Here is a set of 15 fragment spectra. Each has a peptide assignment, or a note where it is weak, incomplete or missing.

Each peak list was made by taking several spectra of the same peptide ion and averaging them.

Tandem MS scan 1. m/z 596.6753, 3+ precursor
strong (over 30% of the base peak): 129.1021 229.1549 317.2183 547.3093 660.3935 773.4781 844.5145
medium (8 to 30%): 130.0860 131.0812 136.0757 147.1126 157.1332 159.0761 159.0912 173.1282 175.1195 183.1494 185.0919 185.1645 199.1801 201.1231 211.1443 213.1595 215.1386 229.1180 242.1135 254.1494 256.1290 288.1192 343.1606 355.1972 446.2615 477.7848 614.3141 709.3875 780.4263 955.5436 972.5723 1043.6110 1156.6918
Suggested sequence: GTTTATVLAQAIITEGLK
Confidence: 99%
Could also be: none
Formula: C78H138N20O27
Source protein: Chaperonin GroEL (groEL, P0A6F5)
Species: Escherichia coli
Identified fragments: 129.1021 y1-H2O; 130.0860 y1-NH3; 131.0812 a2; 147.1126 y1; 159.0761 b2; 173.1282 internal-TV-CO; 185.1645 internal-VL-CO; 201.1231 internal-TV; 213.1595 internal-VL; 215.1386 internal-IT; 242.1135 b3-H2O; 288.1192 internal-TEG; 317.2183 y3; 343.1606 b4-H2O; 446.2615 y4; 477.7848 y9-H2O++; 547.3093 y5; 614.3141 b7-H2O; 660.3935 y6; 773.4781 y7; 844.5145 y8; 955.5436 y9-NH3; 972.5723 y9; 1043.6110 y10; 1156.6918 y11

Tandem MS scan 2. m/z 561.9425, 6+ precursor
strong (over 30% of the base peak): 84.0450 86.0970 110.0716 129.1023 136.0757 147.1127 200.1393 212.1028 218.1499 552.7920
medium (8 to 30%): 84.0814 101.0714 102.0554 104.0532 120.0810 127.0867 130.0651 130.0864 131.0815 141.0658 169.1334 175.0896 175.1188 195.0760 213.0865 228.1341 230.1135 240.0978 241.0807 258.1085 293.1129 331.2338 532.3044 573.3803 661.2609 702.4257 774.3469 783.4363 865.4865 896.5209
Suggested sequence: GTAMNPVDHPHGGGEGRN[Deamidated]FGKHPVTPWGVQTK
Confidence: 30%
Could also be: GTAMN[Deamidated]PVDHPHGGGEGRNFGKHPVTPWGVQTK (confidence 30%)
Identified fragments for the leading candidate: 84.0450 immonium E-H2O; 84.0814 immonium K-NH3; 101.0714 immonium Q; 102.0554 immonium E; 104.0532 immonium M; 110.0716 immonium H; 120.0810 immonium F; 129.1023 y1-H2O; 130.0864 y1-NH3; 131.0815 a2; 141.0658 b2-H2O; 147.1127 y1; 212.1028 b3-H2O; 230.1135 b3; 532.3044 y5

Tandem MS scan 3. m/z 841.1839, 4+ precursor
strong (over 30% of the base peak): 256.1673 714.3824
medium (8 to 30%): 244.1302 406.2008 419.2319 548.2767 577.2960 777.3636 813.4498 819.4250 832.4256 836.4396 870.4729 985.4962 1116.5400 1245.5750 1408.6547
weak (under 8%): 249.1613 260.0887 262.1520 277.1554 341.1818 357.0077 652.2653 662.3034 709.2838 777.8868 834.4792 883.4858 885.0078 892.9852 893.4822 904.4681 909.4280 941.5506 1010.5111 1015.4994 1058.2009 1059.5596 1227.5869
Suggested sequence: GKGN[Deamidated]VEYWVALIQPGKVLYEMDGVPEELAR
Confidence: 90%
Could also be: none
Formula: C153H237N37O46S
Source protein: Large ribosomal subunit protein uL16 (rplP, P0ADY7)
Species: Escherichia coli
Identified fragments: 249.1613 internal-LY-CO; 277.1554 internal-LY; 406.2008 internal-LYE; 714.3824 y6; 813.4498 y7; 870.4729 y8; 985.4962 y9; 1059.5596 y28+++; 1116.5400 y10; 1227.5869 y11-H2O; 1245.5750 y11; 1408.6547 y12

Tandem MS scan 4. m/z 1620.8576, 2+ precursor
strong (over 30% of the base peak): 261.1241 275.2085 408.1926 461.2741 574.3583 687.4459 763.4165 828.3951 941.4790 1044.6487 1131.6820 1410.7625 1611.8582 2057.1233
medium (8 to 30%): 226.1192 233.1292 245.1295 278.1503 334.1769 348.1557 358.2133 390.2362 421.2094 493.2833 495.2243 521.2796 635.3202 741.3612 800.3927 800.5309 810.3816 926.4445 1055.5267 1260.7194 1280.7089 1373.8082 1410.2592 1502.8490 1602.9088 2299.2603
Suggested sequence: GYLSPYFIN[Deamidated]KPETGAVELESPFILLADKK
Confidence: 99%
Could also be: none
Formula: C153H234N32O45
Source protein: Chaperonin GroEL (groEL, P0A6F5)
Species: Escherichia coli
Identified fragments: 233.1292 internal-PY-CO; 245.1295 internal-PF; 261.1241 internal-PY; 275.2085 y2; 334.1769 b3; 348.1557 internal-SPY; 358.2133 internal-PFI; 390.2362 y3; 408.1926 internal-PYF; 421.2094 b4; 461.2741 y4; 495.2243 internal-SPYF; 521.2796 internal-PYFI; 574.3583 y5; 687.4459 y6; 800.3927 a7; 800.5309 y7; 810.3816 b7-H2O; 828.3951 b7; 941.4790 b8; 1044.6487 y9; 1055.5267 b19++; 1131.6820 y10; 1260.7194 y11; 1280.7089 y23++; 1373.8082 y12; 1410.7625 y25++; 1502.8490 y13; 1611.8582 parent-H2O++; 2057.1233 y19

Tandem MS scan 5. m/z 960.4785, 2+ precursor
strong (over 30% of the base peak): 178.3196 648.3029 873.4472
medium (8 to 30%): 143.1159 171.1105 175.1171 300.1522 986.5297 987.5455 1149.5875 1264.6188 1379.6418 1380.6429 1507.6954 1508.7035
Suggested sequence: GLELGADDYLPKPFNDR
Confidence: 99%
Could also be: none
Formula: C86H130N22O28
Source protein: Transcriptional regulatory protein CpxR (cpxR, P0AE88)
Species: Escherichia coli
Identified fragments: 143.1159 a2; 171.1105 b2; 175.1171 y1; 300.1522 b3; 648.3029 y5; 873.4472 y7; 986.5297 y8; 987.5455 y8 M+1; 1149.5875 y9; 1264.6188 y10; 1379.6418 y11; 1380.6429 y11 M+1; 1507.6954 y13; 1508.7035 y13 M+1

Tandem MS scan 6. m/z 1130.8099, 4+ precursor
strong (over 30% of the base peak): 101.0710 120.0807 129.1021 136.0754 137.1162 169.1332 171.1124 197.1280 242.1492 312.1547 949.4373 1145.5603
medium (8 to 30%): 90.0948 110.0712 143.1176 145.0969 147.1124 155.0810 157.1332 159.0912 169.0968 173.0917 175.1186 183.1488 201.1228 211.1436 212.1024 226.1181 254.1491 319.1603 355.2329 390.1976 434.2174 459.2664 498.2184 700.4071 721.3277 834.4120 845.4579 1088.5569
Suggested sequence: GLALLDEELAKLSGDTLDGETAFRLYDTYGFPVDLTADVC[Carbamidomethyl]R
Confidence: 60%
Could also be: none
Identified fragments: 120.0807 immonium F; 136.0754 immonium Y; 143.1176 a2; 145.0969 internal-TA-CO; 155.0810 internal-TA-H2O; 169.1332 internal-PV-CO; 171.1124 b2; 173.0917 internal-TA; 175.1186 y1; 197.1280 internal-PV; 201.1228 internal-LS; 242.1492 b3; 312.1547 internal-PVD; 355.2329 b4; 434.2174 y3; 721.3277 y6; 834.4120 y7; 949.4373 y8; 1145.5603 y10

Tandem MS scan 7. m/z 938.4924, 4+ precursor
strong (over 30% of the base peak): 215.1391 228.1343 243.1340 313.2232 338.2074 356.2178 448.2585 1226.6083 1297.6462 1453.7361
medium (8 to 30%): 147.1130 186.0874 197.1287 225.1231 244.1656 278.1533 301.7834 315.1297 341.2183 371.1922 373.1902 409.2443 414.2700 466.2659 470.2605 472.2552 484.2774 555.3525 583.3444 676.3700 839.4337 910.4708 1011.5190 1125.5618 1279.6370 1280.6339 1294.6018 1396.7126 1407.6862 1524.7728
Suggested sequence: GILDPTKVTRSALQYAASVAGLMITTEC[Carbamidomethyl]MVTDLPK
Confidence: 60%
Could also be: none
Identified fragments: 147.1130 y1; 228.1343 y4-NH3++; 244.1656 y2; 278.1533 y5-H2O++; 1294.6018 y11; 1407.6862 y12

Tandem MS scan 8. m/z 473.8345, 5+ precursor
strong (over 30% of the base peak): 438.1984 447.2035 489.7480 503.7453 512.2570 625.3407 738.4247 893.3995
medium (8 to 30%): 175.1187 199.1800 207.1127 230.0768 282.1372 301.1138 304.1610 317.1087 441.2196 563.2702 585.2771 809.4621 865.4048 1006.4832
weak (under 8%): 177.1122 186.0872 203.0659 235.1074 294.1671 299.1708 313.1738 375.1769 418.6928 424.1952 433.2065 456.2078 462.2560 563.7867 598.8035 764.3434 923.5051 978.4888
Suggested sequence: HRGPDWSGIYASDNAILAHER
Confidence: 99%
Could also be: none
Formula: C103H153N33O32
Source protein: Asparagine synthetase B [glutamine-hydrolyzing] (asnB, P22106)
Species: Escherichia coli
Identified fragments: 175.1187 y1; 186.0872 internal-NA; 203.0659 internal-SD; 207.1127 internal-YA-CO; 230.0768 internal-DN; 235.1074 internal-YA; 282.1372 b5++; 294.1671 b2; 299.1708 internal-NAI; 301.1138 internal-DNA; 304.1610 y2; 313.1738 y5++; 317.1087 internal-SDN; 375.1769 b6++; 418.6928 b7++; 424.1952 y3-NH3; 438.1984 b8-H2O++; 441.2196 y3; 447.2035 b8++; 462.2560 y8++; 503.7453 b9++; 512.2570 y4; 563.2702 b5; 585.2771 b10++; 598.8035 y11++; 625.3407 y5; 738.4247 y6; 809.4621 y7; 865.4048 a8; 893.3995 b8; 923.5051 y8; 978.4888 a9; 1006.4832 b9

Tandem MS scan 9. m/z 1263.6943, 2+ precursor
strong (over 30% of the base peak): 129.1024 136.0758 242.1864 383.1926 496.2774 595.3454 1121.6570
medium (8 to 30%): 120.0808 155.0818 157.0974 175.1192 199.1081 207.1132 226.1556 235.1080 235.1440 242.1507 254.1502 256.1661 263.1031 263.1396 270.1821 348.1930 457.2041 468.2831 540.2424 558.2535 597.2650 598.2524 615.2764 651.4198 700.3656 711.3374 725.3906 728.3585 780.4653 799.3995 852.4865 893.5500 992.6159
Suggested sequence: GVLKPGVELVEPTSGNTGIALAYVAA
Confidence: 90%
Could also be: none
Formula: C114H188N28O36
Source protein: Cysteine synthase A (cysK, P0ABK5)
Species: Escherichia coli
Identified fragments: 129.1024 a2; 136.0758 immonium Y; 157.0974 b2; 242.1507 y3-H2O; 242.1864 a3; 254.1502 internal-PGV; 256.1661 internal-ALA; 270.1821 b3; 348.1930 internal-LAY; 383.1926 internal-PGVE; 457.2041 internal-PTSGN; 496.2774 internal-PGVEL; 558.2535 internal-PTSGNT; 595.3454 internal-PGVELV; 651.4198 b7; 780.4653 b8; 893.5500 b9; 992.6159 b10; 1121.6570 b11

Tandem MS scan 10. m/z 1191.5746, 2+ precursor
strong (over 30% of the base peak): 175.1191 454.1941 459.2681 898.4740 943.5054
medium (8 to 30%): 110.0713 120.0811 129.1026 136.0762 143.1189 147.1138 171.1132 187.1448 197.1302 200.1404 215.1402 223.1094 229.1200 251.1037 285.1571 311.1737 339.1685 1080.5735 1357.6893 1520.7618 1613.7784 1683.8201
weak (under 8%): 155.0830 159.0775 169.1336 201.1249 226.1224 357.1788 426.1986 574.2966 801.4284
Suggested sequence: GLNLEELIDEENDPGLGN[Deamidated]GGLGR
Confidence: 90%
Could also be: none
Formula: C99H160N28O40
Source protein: Glycogen phosphorylase (glgP, P0AC86)
Species: Escherichia coli
Identified fragments: 143.1189 a2; 155.0830 internal-PG; 171.1132 b2; 175.1191 y1; 201.1249 internal-ID-CO; 229.1200 internal-ID; 285.1571 b3; 339.1685 internal-NLE-H2O; 357.1788 internal-NLE; 459.2681 y5; 574.2966 y6; 801.4284 y9; 898.4740 y10

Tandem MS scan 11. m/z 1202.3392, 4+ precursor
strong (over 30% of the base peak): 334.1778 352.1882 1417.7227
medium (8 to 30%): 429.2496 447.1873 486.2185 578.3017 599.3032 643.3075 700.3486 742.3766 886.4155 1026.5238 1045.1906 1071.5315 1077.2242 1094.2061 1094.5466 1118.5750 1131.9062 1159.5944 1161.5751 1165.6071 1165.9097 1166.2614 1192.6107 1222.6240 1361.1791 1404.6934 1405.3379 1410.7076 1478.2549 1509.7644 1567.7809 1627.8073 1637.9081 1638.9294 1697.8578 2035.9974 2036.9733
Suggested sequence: GIEDALTADGKPLLDVWMSHGDKVTAIPSDFITVASTESC[Carbamidomethyl]PFAIM
Confidence: 90%
Could also be: none
Formula: C213H333N51O69S3
Source protein: GMP synthase [glutamine-hydrolyzing] (guaA, P04079)
Species: Escherichia coli
Identified fragments: 334.1778 y3; 429.2496 internal-PFAI; 447.1873 internal-PSDF; 486.2185 b5; 578.3017 y5; 599.3032 b6; 700.3486 b7; 886.4155 b9; 1045.1906 b30+++; 1071.5315 b11; 1094.2061 b31+++; 1094.5466 b31+++ M+1; 1131.9062 b32+++; 1361.1791 b26++; 1417.7227 b27++; 1509.7644 b15

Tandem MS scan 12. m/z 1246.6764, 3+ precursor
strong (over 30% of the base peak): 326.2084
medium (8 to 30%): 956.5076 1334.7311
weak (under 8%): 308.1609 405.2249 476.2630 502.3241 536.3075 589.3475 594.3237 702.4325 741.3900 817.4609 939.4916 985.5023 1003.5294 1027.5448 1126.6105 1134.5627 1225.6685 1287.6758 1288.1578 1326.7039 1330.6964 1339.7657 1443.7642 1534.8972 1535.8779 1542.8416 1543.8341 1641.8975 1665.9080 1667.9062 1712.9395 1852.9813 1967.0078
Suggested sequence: HGPLALIDADMPVIVVAPNN[Deamidated]ELLEKLKSNIEEVR
Confidence: 35%
Could also be: HGPLALIDADMPVIVVAPN[Deamidated]NELLEKLKSNIEEVR (confidence 30%); HGPLALIDADMPVIVVAPNNELLEKLKSN[Deamidated]IEEVR (confidence 20%)
Source protein: Glutamine--fructose-6-phosphate aminotransferase [isomerizing] (glmS, P17169)
Species: Escherichia coli
Identified fragments for the leading candidate: 405.2249 b4; 476.2630 b5; 589.3475 b6; 702.4325 b7; 741.3900 y6-H2O; 817.4609 b8; 956.5076 y8-H2O; 985.5023 b10-H2O; 1003.5294 b10; 1134.5627 b11; 1330.6964 b13; 1443.7642 b14; 1542.8416 b15; 1543.8341 b15 M+1; 1641.8975 b16; 1712.9395 b17

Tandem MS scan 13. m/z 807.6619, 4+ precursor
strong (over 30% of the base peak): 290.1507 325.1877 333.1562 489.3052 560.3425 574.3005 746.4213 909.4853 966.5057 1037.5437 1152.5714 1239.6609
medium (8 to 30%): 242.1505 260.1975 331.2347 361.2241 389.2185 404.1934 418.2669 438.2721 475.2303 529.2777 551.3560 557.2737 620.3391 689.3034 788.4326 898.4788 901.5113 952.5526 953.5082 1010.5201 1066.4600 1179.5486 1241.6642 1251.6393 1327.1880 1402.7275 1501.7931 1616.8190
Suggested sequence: GQFAAVPLN[Deamidated]ILGDKTTADYVDAGYWAASAIK
Confidence: 99%
Could also be: none
Formula: C148H223N35O46
Source protein: Phosphoserine aminotransferase (serC, P23721)
Species: Escherichia coli
Identified fragments: 242.1505 internal-AAV; 260.1975 y2; 290.1507 internal-FAA; 331.2347 y3; 333.1562 b3; 389.2185 internal-FAAV; 404.1934 b4; 418.2669 y4; 475.2303 b5; 489.3052 y5; 557.2737 b6-NH3; 560.3425 y6; 574.3005 b6; 746.4213 y7; 909.4853 y8; 966.5057 y9; 1037.5437 y10; 1152.5714 y11; 1251.6393 y12

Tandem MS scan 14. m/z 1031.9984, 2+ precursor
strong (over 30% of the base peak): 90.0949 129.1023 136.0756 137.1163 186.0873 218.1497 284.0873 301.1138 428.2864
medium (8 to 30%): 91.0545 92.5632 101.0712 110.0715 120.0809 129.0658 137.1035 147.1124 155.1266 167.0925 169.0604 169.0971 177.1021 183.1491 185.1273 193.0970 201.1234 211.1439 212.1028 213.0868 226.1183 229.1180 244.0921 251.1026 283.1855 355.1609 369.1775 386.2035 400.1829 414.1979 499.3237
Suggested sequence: GQDIVSNASC[Carbamidomethyl]TTNCLAPLAK
Confidence: 90%
Could also be: none
Formula: C84H143N25O31S2
Source protein: Glyceraldehyde-3-phosphate dehydrogenase A (gapA, P0A9B2)
Species: Escherichia coli
Identified fragments: 101.0712 immonium Q; 129.1023 y1-H2O; 147.1124 y1; 169.0604 b2-NH3; 169.0971 internal-AP; 183.1491 internal-PL-CO; 185.1273 internal-LA; 186.0873 b2; 201.1234 y2-NH3; 211.1439 internal-PL; 218.1497 y2; 229.1180 internal-DI; 244.0921 internal-QD; 284.0873 b3-NH3; 301.1138 b3; 386.2035 a4; 414.1979 b4; 428.2864 y4; 499.3237 y5

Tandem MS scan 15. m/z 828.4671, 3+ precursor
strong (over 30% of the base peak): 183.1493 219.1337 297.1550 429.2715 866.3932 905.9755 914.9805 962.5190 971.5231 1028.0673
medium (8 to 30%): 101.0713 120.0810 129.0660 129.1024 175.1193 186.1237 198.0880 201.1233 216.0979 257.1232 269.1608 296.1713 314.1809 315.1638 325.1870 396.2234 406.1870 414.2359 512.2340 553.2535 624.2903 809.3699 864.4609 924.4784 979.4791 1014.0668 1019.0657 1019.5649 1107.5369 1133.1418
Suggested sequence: GKQPGEVEVPVIGGHSGVTILPLLS
Confidence: 90%
Could also be: none
Formula: C112H187N29O34
Source protein: Malate dehydrogenase (mdh, P61889)
Species: Escherichia coli
Identified fragments: 101.0713 immonium Q; 186.1237 b2; 201.1233 y2-H2O; 219.1337 y2; 296.1713 b3-H2O; 297.1550 b3-NH3; 314.1809 b3; 429.2715 y4; 512.2340 internal-PGEVE; 864.4609 b18++; 905.9755 b19-H2O++; 914.9805 b19++; 924.4784 b9; 962.5190 b20-H2O++; 971.5231 b20++; 1019.0657 b21-H2O++; 1019.5649 b21-H2O++ M+1; 1028.0673 b21++; 1133.1418 b23++

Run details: This sample is of Escherichia coli origin. How were the ions fragmented? By HCD.